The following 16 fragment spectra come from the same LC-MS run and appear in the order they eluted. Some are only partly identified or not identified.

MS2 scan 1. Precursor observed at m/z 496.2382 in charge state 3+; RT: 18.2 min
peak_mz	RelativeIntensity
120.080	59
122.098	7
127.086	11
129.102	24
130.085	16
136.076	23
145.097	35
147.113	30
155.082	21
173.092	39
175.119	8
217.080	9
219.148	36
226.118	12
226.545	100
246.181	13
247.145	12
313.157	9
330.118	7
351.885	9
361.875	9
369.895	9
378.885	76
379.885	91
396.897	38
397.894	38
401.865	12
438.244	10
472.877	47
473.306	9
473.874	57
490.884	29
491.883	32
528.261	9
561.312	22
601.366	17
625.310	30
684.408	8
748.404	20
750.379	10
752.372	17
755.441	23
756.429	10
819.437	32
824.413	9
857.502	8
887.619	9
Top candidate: FVASEEAGAPPM(+15.99)HK
Confidence in the match: 90%
Modifications: oxidation on M12
Error: +0.4 ppm
Matched intensity: 22%
Cleavages seen: 5 of 13
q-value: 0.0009
Residues whose order the peaks leave open: F1-V2, A3-E6, A7-A9, P11-H13
Ions assigned: 147.113 y1 | 528.261 y4 | 625.310 y5 | 313.157 y5^2+ | 824.413 y8 | 247.145 b2 | 129.102 y1-H2O | 130.085 y1-NH3 | 561.312 y5-CH4SO | 219.148 a2 | 120.080 imm(F)
Likely interfering peptide: ATAM(+15.99)QNLVK (2+), giving 173.092 b2 | 246.181 y2 | 473.306 y4 | 601.366 y5 | 748.404 y6 | 819.437 y7

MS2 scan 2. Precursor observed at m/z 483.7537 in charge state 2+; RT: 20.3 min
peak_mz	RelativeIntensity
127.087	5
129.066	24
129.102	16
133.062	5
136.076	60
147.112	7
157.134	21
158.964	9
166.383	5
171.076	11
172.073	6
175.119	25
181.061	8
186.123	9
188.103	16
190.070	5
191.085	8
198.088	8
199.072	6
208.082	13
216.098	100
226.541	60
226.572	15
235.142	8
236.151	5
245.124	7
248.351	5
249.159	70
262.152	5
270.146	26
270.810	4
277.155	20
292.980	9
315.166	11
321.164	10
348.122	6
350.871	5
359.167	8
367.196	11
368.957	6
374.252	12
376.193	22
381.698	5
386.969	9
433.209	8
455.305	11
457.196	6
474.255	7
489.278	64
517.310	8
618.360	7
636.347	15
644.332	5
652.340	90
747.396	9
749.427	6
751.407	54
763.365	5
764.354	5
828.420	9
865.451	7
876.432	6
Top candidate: TNVYINSR
Confidence in the match: 99%
Modifications: none
Error: -0.2 ppm
Matched intensity: 56%
Cleavages seen: 7 of 7
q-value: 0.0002
Residues whose order the peaks leave open: none
Ions assigned: 175.119 y1 | 262.152 y2 | 376.193 y3 | 489.278 y4 | 652.340 y5 | 751.407 y6 | 865.451 y7 | 216.098 b2 | 315.166 b3 | 245.124 y2-NH3 | 359.167 y3-NH3 | 198.088 b2-H2O | 199.072 b2-NH3 | 188.103 a2 | 249.159 internal YI-CO | 277.155 internal YI | 136.076 imm(Y)

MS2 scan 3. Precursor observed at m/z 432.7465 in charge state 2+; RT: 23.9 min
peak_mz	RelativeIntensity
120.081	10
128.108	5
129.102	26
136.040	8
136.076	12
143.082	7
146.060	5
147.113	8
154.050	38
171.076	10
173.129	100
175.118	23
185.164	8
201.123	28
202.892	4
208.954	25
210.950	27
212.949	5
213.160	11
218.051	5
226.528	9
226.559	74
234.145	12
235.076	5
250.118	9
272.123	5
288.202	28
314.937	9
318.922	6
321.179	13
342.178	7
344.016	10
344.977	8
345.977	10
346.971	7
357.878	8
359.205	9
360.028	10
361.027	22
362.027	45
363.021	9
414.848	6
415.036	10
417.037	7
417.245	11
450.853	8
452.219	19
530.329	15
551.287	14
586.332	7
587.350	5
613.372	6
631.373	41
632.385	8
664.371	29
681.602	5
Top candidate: TVIVMSSK
Confidence in the match: 99%
Modifications: none
Error: -0.2 ppm
Matched intensity: 29%
Cleavages seen: 6 of 7
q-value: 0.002
Residues whose order the peaks leave open: T1-V2
Ions assigned: 147.113 y1 | 234.145 y2 | 321.179 y3 | 452.219 y4 | 551.287 y5 | 664.371 y6 | 201.123 b2 | 129.102 y1-H2O | 173.129 a2

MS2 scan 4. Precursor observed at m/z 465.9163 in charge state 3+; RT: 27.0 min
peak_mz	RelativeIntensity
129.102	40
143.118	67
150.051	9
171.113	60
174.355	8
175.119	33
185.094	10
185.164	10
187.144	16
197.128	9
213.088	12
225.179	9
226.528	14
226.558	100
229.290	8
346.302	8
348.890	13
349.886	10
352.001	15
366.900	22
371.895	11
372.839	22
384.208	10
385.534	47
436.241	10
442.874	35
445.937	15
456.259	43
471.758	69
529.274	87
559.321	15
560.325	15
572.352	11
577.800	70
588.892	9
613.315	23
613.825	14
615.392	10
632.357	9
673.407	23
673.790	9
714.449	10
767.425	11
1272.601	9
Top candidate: GLAPDASPENLRR
Confidence in the match: 99%
Modifications: none
Error: +0.3 ppm
Matched intensity: 48%
Cleavages seen: 6 of 12
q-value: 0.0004
Residues whose order the peaks leave open: G1-L2, S7-R12
Ions assigned: 175.119 y1 | 436.241 y7^2+ | 471.758 y8^2+ | 529.274 y9^2+ | 577.800 y10^2+ | 385.534 y10^3+ | 613.315 y11^2+ | 171.113 b2 | 767.425 y6-NH3 | 384.208 y6-NH3^2+ | 143.118 a2 | 185.094 internal SP | 213.088 internal PD

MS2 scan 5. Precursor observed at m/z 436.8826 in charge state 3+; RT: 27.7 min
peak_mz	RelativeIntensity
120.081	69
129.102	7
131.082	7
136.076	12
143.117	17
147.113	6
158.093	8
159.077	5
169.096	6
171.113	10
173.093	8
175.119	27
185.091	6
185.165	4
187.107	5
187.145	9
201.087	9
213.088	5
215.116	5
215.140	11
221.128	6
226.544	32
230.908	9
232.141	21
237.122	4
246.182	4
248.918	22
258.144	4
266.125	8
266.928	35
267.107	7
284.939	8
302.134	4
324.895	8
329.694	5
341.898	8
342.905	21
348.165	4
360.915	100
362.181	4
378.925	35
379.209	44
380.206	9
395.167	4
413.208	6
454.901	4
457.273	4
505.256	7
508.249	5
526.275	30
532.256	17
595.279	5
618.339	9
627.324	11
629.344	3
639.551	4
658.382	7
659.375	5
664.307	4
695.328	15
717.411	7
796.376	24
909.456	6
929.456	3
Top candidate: LEHQSSTFFGR
Confidence in the match: 99%
Modifications: none
Error: +0.1 ppm
Matched intensity: 31%
Cleavages seen: 8 of 10
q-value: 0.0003
Residues whose order the peaks leave open: L1-H3
Ions assigned: 175.119 y1 | 232.141 y2 | 379.209 y3 | 526.275 y4 | 627.324 y5 | 929.456 y8 | 508.249 b4 | 595.279 b5 | 158.093 y1-NH3 | 215.116 y2-NH3 | 362.181 b3-H2O | 664.307 b6-H2O | 215.140 a2 | 395.167 internal EHQ | 120.081 imm(F)

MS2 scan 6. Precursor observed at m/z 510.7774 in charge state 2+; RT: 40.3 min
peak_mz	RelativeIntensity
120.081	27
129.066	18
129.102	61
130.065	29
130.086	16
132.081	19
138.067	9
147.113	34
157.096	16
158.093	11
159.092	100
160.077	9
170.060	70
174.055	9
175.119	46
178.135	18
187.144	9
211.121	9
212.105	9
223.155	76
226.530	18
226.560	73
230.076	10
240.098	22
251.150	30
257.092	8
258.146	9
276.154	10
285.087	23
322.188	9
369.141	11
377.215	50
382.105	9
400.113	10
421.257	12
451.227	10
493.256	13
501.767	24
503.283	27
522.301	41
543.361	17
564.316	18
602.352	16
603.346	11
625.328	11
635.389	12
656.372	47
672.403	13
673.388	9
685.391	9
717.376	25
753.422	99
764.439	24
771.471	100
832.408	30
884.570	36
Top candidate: QQEITVFR
Confidence in the match: 99%
Modifications: none
Error: +0.2 ppm
Matched intensity: 16%
Cleavages seen: 6 of 7
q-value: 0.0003
Residues whose order the peaks leave open: none
Ions assigned: 175.119 y1 | 322.188 y2 | 421.257 y3 | 522.301 y4 | 635.389 y5 | 764.439 y6 | 158.093 y1-NH3 | 240.098 b2-NH3 | 369.141 b3-NH3 | 501.767 p-H2O^2+ | 120.081 imm(F)
Likely interfering peptide: WDDVGGLEK (2+), giving 147.113 y1 | 276.154 y2 | 503.283 y5 | 602.352 y6 | 717.376 y7 | 832.408 y8

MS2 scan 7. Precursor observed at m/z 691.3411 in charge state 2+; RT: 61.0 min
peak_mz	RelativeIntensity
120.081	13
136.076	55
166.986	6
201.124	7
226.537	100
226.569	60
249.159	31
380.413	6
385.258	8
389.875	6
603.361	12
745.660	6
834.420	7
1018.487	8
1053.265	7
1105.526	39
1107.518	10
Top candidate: YLSNADDFAPLR
Confidence in the match: 90%
Modifications: none
Error: +0.2 ppm
Matched intensity: 45%
Cleavages seen: 4 of 11
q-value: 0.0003
Residues whose order the peaks leave open: Y1-L2, N4-D7, F8-A9, P10-R12
Ions assigned: 385.258 y3 | 603.361 y5 | 1018.487 y9 | 1105.526 y10 | 249.159 a2 | 201.124 internal LS | 120.081 imm(F) | 136.076 imm(Y)

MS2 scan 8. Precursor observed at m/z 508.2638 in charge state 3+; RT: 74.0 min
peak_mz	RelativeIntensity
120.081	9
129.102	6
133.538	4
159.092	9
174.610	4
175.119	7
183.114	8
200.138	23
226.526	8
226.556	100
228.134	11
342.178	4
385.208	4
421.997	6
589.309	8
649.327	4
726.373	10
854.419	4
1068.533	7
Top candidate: NINLDVQHWLDR
Confidence in the match: 99%
Modifications: none
Error: +0.5 ppm
Matched intensity: 36%
Cleavages seen: 7 of 11
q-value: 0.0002
Residues whose order the peaks leave open: N1-I2, D5-V6, W9-D11
Ions assigned: 175.119 y1 | 589.309 y4 | 726.373 y5 | 854.419 y6 | 1068.533 y8 | 228.134 b2 | 342.178 b3 | 200.138 a2 | 159.092 imm(W)

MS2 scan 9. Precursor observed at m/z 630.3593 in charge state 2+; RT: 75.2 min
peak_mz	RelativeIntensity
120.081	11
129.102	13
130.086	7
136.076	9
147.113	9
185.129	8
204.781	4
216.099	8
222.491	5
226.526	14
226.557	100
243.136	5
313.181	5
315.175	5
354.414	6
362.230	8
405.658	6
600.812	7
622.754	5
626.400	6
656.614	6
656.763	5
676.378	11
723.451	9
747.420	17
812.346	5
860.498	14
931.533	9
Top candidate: GGTLALAFSPIGR
Confidence in the match: 90%
Modifications: none
Error: +0.5 ppm
Matched intensity: 22%
Cleavages seen: 5 of 12
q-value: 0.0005
Residues whose order the peaks leave open: G1-T3, F8-R13
Ions assigned: 676.378 y6 | 747.420 y7 | 860.498 y8 | 931.533 y9 | 216.099 b3 | 120.081 imm(F)

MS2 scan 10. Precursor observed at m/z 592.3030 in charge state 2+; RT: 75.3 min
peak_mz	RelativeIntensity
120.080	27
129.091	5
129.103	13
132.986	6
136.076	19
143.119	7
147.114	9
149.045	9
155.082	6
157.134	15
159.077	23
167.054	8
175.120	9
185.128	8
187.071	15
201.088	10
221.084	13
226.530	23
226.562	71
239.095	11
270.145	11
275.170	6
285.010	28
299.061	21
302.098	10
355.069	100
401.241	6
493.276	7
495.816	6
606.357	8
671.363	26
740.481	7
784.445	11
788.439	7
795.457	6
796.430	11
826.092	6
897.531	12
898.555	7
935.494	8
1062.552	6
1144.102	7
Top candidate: DADYILAFQK
Confidence in the match: 50%
Also possible: DADYLLAFQK, probability 50%
Mass alone cannot separate the I and L versions.
Ions assigned (best match): 147.114 y1 | 275.170 y2 | 493.276 y4 | 606.357 y5 | 187.071 b2 | 302.098 b3 | 129.103 y1-H2O | 159.077 a2 | 120.080 imm(F) | 136.076 imm(Y)

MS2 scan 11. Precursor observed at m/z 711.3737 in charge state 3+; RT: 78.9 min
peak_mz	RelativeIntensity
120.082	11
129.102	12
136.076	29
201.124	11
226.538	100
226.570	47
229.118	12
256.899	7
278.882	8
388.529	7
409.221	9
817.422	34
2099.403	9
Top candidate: VTPGQQISVYELPSMGLQGK
Confidence in the match: 60%
Ions assigned: 817.422 y8 | 409.221 y8^2+ | 201.124 b2 | 129.102 y1-H2O | 136.076 imm(Y)

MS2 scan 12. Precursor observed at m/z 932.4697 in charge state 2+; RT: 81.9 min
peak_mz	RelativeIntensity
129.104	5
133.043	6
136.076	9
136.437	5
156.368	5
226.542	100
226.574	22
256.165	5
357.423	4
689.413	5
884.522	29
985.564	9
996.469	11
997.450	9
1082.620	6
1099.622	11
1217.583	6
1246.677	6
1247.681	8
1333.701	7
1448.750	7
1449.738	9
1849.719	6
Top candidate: AALC(+57.02)DSFNTPEALSVLR
Confidence in the match: 90%
Modifications: carbamidomethylation on C4
Error: +2.8 ppm
Matched intensity: 31%
Cleavages seen: 7 of 16
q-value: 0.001
Residues whose order the peaks leave open: A1-L3, P10-R17
Ions assigned: 884.522 y8 | 985.564 y9 | 1099.622 y10 | 1246.677 y11 | 1333.701 y12 | 1448.750 y13 | 256.165 b3 | 133.043 imm(C(cam)) | 1247.681 y11 isotope

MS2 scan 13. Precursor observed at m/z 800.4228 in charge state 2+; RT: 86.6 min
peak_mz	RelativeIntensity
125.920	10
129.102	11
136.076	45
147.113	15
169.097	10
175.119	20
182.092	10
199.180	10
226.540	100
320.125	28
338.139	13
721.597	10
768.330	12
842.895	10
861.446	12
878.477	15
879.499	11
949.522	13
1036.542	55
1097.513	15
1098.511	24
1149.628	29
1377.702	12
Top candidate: YSSILSAYGLALADR
Confidence in the match: 90%
Modifications: none
Error: +0.4 ppm
Matched intensity: 47%
Cleavages seen: 6 of 14
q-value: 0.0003
Residues whose order the peaks leave open: Y1-S3, Y8-D14
Ions assigned: 175.119 y1 | 878.477 y8 | 949.522 y9 | 1036.542 y10 | 1149.628 y11 | 338.139 b3 | 861.446 y8-NH3 | 320.125 b3-H2O | 136.076 imm(Y)

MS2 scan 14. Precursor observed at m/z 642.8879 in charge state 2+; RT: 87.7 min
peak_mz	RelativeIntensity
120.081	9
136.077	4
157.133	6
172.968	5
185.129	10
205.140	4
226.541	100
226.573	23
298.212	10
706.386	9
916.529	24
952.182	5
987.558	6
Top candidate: ALLAPIFVDAVR
Confidence in the match: 90%
Modifications: none
Error: +0.8 ppm
Matched intensity: 34%
Cleavages seen: 4 of 11
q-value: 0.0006
Residues whose order the peaks leave open: A1-L2, P5-I6, F7-R12
Ions assigned: 706.386 y6 | 916.529 y8 | 987.558 y9 | 185.129 b2 | 298.212 b3 | 157.133 a2 | 120.081 imm(F)

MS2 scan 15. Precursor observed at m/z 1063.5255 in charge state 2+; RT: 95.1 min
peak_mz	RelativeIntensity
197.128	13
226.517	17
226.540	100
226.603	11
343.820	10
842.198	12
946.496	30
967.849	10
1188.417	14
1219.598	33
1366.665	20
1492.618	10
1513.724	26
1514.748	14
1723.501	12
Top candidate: TDPVTVFFGSEPSPYVEVR
Confidence in the match: 60%
Ions assigned: 946.496 y8 | 1219.598 y11 | 1366.665 y12 | 1513.724 y13

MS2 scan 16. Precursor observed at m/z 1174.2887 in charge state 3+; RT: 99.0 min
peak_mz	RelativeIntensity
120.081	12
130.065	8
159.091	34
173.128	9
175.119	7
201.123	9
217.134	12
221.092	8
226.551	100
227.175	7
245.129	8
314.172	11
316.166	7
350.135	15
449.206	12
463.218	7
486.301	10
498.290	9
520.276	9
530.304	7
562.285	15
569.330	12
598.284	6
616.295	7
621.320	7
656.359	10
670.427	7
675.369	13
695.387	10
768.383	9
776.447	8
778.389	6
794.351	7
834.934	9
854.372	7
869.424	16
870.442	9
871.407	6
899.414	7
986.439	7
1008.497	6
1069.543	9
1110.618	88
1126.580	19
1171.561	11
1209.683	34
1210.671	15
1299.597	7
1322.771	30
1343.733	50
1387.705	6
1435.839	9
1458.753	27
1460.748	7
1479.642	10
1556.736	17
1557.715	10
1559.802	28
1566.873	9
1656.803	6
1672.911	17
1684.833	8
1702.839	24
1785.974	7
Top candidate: EALLAASPSNAASLEEIESAMIIVPLDDIAPITR
Confidence in the match: 90%
Modifications: none
Error: +1.7 ppm
Matched intensity: 27%
Cleavages seen: 12 of 33
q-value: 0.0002
Residues whose order the peaks leave open: E1-L3, L4-A5, P8-A20, P25-D28, I29-A30, P31-T33
Ions assigned: 175.119 y1 | 486.301 y4 | 670.427 y6 | 1110.618 y10 | 1209.683 y11 | 1322.771 y12 | 1435.839 y13 | 1566.873 y14 | 314.172 b3 | 498.290 b5 | 569.330 b6 | 656.359 b7 | 1008.497 b11-NH3 | 316.166 internal AMI

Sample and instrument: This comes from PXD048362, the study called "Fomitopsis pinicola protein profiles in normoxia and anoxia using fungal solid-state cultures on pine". The sample was sourced from Fomitopsis pinicola. Shotgun proteomics compared the brown-rot fungus Fomitopsis pinicola grown in solid-state culture on pine wood under normoxia (air) and anoxia (nitrogen). The aim was to characterise the molecular changes, including wood-degrading enzymes, induced by each atmosphere. The digest was prepared with trypsin. Data acquired on Orbitrap Exploris 480.